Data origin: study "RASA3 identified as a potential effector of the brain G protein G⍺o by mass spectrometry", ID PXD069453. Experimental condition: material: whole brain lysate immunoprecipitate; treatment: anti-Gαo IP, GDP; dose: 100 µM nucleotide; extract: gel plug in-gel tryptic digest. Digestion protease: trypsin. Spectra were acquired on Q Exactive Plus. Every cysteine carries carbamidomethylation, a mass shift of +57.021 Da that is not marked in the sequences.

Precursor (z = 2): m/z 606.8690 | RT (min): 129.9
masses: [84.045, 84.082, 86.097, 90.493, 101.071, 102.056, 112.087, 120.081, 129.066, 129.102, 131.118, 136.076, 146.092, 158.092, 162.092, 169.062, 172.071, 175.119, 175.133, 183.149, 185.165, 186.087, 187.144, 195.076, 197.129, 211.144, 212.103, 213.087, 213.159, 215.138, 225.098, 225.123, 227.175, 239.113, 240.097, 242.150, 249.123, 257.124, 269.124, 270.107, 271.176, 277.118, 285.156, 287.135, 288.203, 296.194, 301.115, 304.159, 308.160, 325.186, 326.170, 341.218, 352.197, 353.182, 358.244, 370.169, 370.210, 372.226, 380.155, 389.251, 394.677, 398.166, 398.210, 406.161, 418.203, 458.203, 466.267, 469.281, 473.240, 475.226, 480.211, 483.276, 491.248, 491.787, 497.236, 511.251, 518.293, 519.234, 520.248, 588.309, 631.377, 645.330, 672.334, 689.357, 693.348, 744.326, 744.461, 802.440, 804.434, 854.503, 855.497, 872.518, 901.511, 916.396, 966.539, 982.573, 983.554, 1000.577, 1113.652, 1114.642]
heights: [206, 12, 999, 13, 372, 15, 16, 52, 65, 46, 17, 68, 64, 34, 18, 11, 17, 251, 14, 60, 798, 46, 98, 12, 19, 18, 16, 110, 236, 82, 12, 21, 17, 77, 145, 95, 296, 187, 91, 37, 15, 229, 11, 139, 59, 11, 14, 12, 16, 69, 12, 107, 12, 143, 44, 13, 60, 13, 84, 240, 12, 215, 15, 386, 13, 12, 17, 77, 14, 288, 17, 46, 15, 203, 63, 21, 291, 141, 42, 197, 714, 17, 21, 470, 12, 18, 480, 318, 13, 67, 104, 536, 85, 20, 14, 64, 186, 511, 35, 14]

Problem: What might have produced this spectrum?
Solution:
1) VIQQILETLR (firm, 99%)

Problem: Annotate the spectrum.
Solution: 84.045 = Imm-E-H2O; 86.097 = Imm-L/I; 101.071 = Imm-Q; 102.056 = Imm-E; 112.087 = Imm-R-NH3; 158.092 = y1-NH3+; 175.119 = y1+; 185.165 = a2+; 187.144 = internal-TL-CO; 197.129 = internal-TL-H2O; 213.159 = b2+; 215.138 = internal-TL; 227.175 = internal-IL; 242.150 = internal-IQ; 257.124 = internal-QQ; 271.176 = y2-NH3+; 288.203 = y2+; 341.218 = b3+; 370.210 = internal-IQQ; 372.226 = y3-NH3+; 389.251 = y3+; 469.281 = b4+; 491.787 = y8-H2O++; 518.293 = y4+; 631.377 = y5+; 744.461 = y6+; 854.503 = y7-H2O+; 855.497 = y7-NH3+; 872.518 = y7+; 982.573 = y8-H2O+; 983.554 = y8-NH3+; 1000.577 = y8+; 1113.652 = y9+

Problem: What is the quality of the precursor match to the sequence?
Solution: m/z (calc) = 606.8692; error = -0.3 ppm.